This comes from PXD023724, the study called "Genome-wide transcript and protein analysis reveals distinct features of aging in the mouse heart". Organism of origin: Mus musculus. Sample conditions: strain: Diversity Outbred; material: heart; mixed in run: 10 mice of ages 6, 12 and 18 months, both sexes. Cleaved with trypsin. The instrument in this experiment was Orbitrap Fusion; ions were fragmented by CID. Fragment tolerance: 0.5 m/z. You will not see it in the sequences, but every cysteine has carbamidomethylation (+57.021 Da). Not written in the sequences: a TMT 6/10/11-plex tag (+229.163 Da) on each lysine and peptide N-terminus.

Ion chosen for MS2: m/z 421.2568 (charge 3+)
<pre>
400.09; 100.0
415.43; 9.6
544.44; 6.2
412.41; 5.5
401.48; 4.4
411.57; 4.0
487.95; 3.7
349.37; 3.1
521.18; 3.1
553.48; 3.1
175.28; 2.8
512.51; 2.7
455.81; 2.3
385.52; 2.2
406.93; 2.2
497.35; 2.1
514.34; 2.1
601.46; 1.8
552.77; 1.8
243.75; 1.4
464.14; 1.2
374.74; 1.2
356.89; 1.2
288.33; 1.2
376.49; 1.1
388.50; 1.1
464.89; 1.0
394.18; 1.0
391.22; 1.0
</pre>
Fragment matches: 415.43 prec-H2O³⁺, 544.44 b7²⁺, 401.48 y3, 487.95 b6²⁺, 175.28 y1
Hits:
- RQM[+15.9949]SLLLR (98%)
Matched intensity: 15%
Cleavages seen: 3 of 7
Measured neutral mass: 1260.749 Da
Order taken from the database: R1-L5